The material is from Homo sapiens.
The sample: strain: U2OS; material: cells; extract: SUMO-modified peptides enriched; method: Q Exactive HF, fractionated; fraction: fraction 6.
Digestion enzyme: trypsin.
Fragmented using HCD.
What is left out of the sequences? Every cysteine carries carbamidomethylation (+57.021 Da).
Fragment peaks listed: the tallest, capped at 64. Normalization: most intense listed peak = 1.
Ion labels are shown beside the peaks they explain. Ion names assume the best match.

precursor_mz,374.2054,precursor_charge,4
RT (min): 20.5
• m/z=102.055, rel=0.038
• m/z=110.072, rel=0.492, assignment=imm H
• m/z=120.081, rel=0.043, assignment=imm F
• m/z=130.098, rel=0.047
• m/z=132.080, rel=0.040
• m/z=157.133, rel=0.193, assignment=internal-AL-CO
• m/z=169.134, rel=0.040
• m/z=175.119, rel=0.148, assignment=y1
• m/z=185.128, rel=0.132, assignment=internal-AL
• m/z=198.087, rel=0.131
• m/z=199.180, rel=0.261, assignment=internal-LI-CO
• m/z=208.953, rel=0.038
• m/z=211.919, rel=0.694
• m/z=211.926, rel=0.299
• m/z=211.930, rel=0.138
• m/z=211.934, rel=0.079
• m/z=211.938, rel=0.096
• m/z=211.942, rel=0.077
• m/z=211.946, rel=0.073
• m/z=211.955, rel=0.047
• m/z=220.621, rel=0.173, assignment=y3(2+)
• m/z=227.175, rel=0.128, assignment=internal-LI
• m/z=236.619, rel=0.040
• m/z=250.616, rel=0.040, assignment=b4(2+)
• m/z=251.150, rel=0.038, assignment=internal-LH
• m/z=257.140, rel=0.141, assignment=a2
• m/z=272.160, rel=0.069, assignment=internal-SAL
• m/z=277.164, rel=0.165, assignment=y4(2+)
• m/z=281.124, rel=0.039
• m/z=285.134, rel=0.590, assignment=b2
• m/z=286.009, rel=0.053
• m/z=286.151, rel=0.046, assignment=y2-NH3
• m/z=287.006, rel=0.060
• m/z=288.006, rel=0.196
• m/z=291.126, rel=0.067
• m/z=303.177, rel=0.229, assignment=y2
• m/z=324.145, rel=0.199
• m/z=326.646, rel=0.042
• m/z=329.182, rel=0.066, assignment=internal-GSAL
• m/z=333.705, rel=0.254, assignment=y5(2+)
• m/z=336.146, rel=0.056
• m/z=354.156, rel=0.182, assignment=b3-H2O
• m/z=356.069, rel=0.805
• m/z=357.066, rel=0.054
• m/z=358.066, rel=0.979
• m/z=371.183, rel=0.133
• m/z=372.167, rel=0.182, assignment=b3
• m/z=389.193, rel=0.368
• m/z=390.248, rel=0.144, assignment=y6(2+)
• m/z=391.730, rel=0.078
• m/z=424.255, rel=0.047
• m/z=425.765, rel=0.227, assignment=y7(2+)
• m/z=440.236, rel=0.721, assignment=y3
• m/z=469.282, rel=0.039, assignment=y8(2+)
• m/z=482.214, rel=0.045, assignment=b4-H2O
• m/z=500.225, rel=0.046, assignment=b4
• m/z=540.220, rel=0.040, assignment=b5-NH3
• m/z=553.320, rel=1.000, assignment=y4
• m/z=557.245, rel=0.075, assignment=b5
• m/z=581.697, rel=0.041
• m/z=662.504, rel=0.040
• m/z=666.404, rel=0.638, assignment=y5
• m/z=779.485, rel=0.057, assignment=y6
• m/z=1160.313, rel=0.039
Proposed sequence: HFSQGSALILHQR
Conf.: 0.99
Modified residues: none
Error: +1.7 ppm
Bond coverage: 11 of 12
From protein: Zinc finger protein 24 (ZNF24, P17028)
Species: Homo sapiens
Measured neutral mass: 1492.792 Da
Order taken from the database: H1-F2